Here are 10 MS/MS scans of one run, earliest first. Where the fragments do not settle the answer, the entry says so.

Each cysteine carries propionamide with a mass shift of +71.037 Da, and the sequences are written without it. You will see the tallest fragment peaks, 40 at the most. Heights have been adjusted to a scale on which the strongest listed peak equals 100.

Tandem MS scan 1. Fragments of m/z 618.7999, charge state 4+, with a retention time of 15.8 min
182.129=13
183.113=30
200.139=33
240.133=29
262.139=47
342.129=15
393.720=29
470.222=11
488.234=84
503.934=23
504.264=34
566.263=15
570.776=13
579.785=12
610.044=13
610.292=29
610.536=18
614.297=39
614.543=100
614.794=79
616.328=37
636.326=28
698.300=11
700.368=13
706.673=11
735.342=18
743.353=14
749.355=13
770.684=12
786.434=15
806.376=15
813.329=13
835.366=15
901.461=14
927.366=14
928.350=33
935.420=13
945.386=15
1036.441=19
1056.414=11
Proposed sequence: QVEKN[Deamidated]DDDQKIEQDGIKPEDK
Confidence: 0.85
Close rivals: anything else 0.15
Monoisotopic mass: 2471.1664 Da
Intensity explained: 68%
Protein: Neuromodulin (GAP43, P17677)
Ion assignments: 614.543 = precursor-NH3(4+), 488.234 = y4, 614.794 = precursor-NH3(4+) iso1, 262.139 = y2, 614.297 = precursor-H2O(4+), 616.328 = y5, 200.139 = a2, 928.350 = b8-NH3, 393.720 = y7(2+), 636.326 = y11(2+), 835.366 = b14-NH3(2+), 786.434 = y7, 945.386 = b8, 342.129 = internal-PED, 901.461 = y8, 927.366 = b8-H2O, 570.776 = y10-H2O(2+), 700.368 = y12(2+), 813.329 = b7-NH3, 579.785 = y10(2+), 470.222 = y4-H2O, 698.300 = b6-NH3, 1056.414 = b9-NH3

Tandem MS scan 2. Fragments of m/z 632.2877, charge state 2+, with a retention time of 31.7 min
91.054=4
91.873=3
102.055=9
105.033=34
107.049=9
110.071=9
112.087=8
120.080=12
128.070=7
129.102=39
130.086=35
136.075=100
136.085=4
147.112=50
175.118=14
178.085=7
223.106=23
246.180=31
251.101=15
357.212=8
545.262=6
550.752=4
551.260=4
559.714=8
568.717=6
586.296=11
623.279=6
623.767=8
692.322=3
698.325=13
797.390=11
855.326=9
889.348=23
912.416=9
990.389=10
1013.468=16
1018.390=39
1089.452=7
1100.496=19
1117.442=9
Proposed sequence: YSTDVSVDEVK plus a sodium ion in place of a proton (+21.982 Da), site not determined
Confidence: 0.90
Ion assignments: 136.075 = immonium Y, 147.112 = y1, 129.102 = y1-H2O, 1018.390 = b9, 130.086 = y1-NH3, 246.180 = y2, 889.348 = b8, 223.106 = a2, 1100.496 = y10, 1013.468 = y9, 251.101 = b2, 698.325 = y6, 797.390 = y7, 990.389 = a9, 912.416 = y8, 102.055 = immonium E, 623.767 = precursor-NH3(2+), 357.212 = y3-H2O, 623.279 = precursor-H2O(2+), 550.752 = y10(2+)

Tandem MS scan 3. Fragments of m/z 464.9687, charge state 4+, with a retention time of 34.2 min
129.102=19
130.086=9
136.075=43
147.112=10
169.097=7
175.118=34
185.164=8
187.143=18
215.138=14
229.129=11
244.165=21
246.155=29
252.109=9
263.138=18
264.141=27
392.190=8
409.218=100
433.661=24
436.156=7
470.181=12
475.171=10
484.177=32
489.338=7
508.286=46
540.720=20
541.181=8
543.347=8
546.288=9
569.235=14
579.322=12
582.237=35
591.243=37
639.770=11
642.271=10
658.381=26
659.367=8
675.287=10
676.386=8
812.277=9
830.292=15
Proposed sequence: HNN[Deamidated]CMASHLTPAVYAR
Confidence: 0.90
Close rivals: HN[Deamidated]NCMASHLTPAVYAR 0.10
Too few site-determining ions to place the modification firmly.
Monoisotopic mass: 1855.8458 Da
Intensity explained: 70%
Protein: Creatine kinase U-type, mitochondrial (CKMT1A, P12532)
Ion assignments, assuming the first: 409.218 = y3, 508.286 = y4, 136.075 = immonium Y, 591.243 = b10(2+), 582.237 = b10-H2O(2+), 175.118 = y1, 484.177 = b8(2+), 246.155 = y2, 540.720 = b9(2+), 187.143 = internal-LT-CO, 263.138 = internal-VY, 830.292 = b7, 215.138 = internal-LT, 579.322 = y5, 229.129 = y2-NH3, 639.770 = b11(2+), 475.171 = b8-H2O(2+), 675.287 = b12(2+), 812.277 = b7-H2O, 252.109 = b2, 541.181 = b4, 392.190 = y3-NH3, 169.097 = internal-PA

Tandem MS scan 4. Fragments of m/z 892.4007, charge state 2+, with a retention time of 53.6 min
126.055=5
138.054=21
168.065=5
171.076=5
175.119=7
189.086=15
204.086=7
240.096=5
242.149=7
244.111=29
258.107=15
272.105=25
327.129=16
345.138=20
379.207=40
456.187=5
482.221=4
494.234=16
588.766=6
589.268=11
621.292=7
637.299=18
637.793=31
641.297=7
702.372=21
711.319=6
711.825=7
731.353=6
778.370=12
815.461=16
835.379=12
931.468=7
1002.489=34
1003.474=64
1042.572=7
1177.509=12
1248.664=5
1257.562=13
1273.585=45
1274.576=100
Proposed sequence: STSSFPCPAGHFN[Deamidated]GFR
Confidence: 0.99
Monoisotopic mass: 1782.7784 Da
Intensity explained: 64%
Protein: Galectin-3-binding protein (LGALS3BP, Q08380)
Ion assignments: 1274.576 = y11, 1003.474 = y9, 379.207 = y3, 637.793 = y11(2+), 244.111 = internal-PC-CO, 272.105 = internal-PC, 345.138 = b4-H2O, 494.234 = y4, 258.107 = b3-H2O, 189.086 = b2, 1257.562 = y11-NH3, 778.370 = y6, 835.379 = y7, 1177.509 = y10, 589.268 = y10(2+), 711.825 = y12(2+) iso1, 641.297 = y5, 175.119 = y1, 711.319 = y12(2+), 171.076 = b2-H2O

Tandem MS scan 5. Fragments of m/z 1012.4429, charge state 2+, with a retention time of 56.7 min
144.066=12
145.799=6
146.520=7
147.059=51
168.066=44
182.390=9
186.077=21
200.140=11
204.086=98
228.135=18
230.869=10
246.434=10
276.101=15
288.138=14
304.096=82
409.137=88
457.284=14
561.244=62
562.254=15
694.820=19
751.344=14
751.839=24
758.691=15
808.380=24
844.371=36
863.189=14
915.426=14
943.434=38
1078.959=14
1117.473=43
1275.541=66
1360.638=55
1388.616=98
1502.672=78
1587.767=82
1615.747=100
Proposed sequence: GEMSRPGEVCSALNLCES
Confidence: 0.90
Monoisotopic mass: 2022.8809 Da
Intensity explained: 72%
Protein: Prosaposin (PSAP, P07602)
Specificity: one end was not made by the enzyme
Ion assignments: 1615.747 = b15, 1388.616 = b13, 409.137 = y3, 1587.767 = a15, 304.096 = internal-CE, 1502.672 = b14, 1275.541 = b12, 561.244 = b5, 1360.638 = a13, 1117.473 = b10, 943.434 = b9, 844.371 = b8, 751.839 = b14(2+), 808.380 = b15(2+), 694.820 = b13(2+), 228.135 = internal-LN, 276.101 = internal-CE-CO, 288.138 = internal-LC, 200.140 = internal-LN-CO

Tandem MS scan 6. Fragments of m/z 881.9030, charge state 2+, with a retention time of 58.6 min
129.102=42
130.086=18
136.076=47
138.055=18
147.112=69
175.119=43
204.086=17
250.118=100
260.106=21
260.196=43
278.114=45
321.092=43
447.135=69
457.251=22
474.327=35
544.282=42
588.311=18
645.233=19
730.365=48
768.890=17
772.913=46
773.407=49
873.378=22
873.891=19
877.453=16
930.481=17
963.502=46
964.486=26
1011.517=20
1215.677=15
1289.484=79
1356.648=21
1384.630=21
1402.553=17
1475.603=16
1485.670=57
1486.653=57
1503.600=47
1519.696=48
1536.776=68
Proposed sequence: NYTDEAIETDDLTIK plus a sodium ion in place of a proton (+21.982 Da), site not determined
Confidence: 0.40
Close rivals: anything else 0.60
Ion assignments: 250.118 = a2, 1289.484 = b11, 147.112 = y1, 1485.670 = y13, 1503.600 = b13, 136.076 = immonium Y, 278.114 = b2, 260.196 = y2, 129.102 = y1-H2O, 474.327 = y4, 873.378 = precursor-NH3(2+), 260.106 = b2-H2O, 1384.630 = y12, 130.086 = y1-NH3, 1402.553 = b12, 1475.603 = a13

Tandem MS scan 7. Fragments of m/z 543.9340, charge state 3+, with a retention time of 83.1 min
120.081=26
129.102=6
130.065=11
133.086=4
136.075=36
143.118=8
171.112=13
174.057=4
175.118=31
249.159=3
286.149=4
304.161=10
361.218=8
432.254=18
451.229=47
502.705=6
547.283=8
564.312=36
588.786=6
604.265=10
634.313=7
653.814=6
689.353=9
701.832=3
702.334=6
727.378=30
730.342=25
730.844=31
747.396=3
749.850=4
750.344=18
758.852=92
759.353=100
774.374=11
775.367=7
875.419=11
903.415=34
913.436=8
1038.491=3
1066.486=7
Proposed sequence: LGGPEAGLGEYLFER and a sodium ion in place of a proton (+21.982 Da), position not fixed by the fragments
Confidence: 0.90
Protein: Ferritin light chain (FTL, P02792)
Ion assignments: 759.353 = y14(2+) iso1, 758.852 = y14(2+), 451.229 = y3, 136.075 = immonium Y, 564.312 = y4, 903.415 = b10, 730.844 = y13(2+) iso1, 175.118 = y1, 727.378 = y5, 120.081 = immonium F, 730.342 = y13(2+), 750.344 = y14-NH3(2+), 171.112 = b2, 875.419 = a10, 774.374 = b9, 604.265 = b7, 304.161 = y2, 547.283 = y4-NH3, 913.436 = y7, 143.118 = a2, 1066.486 = b11, 749.850 = y14-H2O(2+), 286.149 = y2-H2O, 701.832 = y12(2+)

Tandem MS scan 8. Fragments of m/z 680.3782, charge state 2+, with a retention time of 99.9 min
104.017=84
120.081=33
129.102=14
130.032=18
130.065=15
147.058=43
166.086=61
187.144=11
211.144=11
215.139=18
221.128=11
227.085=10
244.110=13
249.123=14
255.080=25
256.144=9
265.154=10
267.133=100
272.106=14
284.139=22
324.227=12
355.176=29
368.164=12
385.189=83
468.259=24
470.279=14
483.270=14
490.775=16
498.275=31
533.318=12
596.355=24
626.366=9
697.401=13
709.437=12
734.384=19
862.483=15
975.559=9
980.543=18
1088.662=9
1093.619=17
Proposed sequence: CPLLKPWALTF
Confidence: 0.99
Monoisotopic mass: 1358.7421 Da
Intensity explained: 72%
Protein: Fructose-bisphosphate aldolase A (ALDOA, P04075)
Specificity: one end was not made by the enzyme
Ion assignments: 267.133 = y2, 385.189 = b3, 166.086 = y1, 147.058 = a1, 120.081 = immonium F, 498.275 = b4, 355.176 = internal-PWA, 468.259 = internal-PWAL, 284.139 = internal-PW, 734.384 = y6, 215.139 = internal-LT, 980.543 = b8, 1093.619 = b9, 490.775 = b8(2+), 862.483 = y7, 272.106 = b2, 483.270 = internal-KPWA, 470.279 = a4, 249.123 = y2-H2O, 244.110 = a2, 324.227 = internal-PLL, 187.144 = internal-LT-CO, 211.144 = internal-PL, 256.144 = internal-PW-CO, 626.366 = b5, 975.559 = y8, 1088.662 = y9

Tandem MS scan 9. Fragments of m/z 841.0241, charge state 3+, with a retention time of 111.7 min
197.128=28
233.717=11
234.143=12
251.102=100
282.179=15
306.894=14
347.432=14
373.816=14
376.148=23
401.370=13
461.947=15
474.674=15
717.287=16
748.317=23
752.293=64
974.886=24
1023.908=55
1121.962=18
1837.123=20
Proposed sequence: DYPVVSIEDPFDQDDWAAWSK with a calcium ion in place of two protons (+37.947 Da) (unlocalised)
Confidence: 0.40
Close rivals: anything else 0.60
Ion assignments: 251.102 = a2, 752.293 = y12(2+), 1023.908 = y17(2+), 197.128 = internal-PV, 748.317 = y19(3+), 376.148 = b3, 1121.962 = y19(2+), 234.143 = y2

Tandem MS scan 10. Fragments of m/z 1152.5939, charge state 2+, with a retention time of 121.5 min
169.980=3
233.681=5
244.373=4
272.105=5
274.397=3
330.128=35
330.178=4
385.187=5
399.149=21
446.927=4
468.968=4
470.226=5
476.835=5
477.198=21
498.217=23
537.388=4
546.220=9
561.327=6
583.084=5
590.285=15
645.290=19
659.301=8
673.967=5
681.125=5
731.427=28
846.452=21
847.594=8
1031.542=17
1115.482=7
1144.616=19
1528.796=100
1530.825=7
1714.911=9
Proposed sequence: DDVFLSVPCILGQN[Deamidated]GISDLVK
Confidence: 0.90
Monoisotopic mass: 2303.1719 Da
Intensity explained: 66%
Protein: L-lactate dehydrogenase A chain (LDHA, P00338)
Ion assignments: 1528.796 = y14, 330.128 = b3, 731.427 = y7, 846.452 = y8, 477.198 = b4, 1144.616 = y11, 1031.542 = y10, 590.285 = b5, 1714.911 = y16, 659.301 = b6-H2O, 561.327 = y5, 385.187 = internal-PCI, 272.105 = internal-PC

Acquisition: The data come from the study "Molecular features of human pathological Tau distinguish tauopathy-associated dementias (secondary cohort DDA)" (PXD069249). Sample origin: Homo sapiens. Pathological Tau was isolated from post-mortem brain tissue of people with different tauopathies to find disease-specific molecular features. This subset compares progressive supranuclear palsy, corticobasal degeneration and Pick's disease in one brain region (Brodmann area 39). Sample conditions: material: brain tissue, Brodmann area 39; extract: sarkosyl-insoluble fraction; clinical group: Pick's disease. The digesting enzyme was trypsin. Spectra from Q Exactive HF, fragmentation method HCD.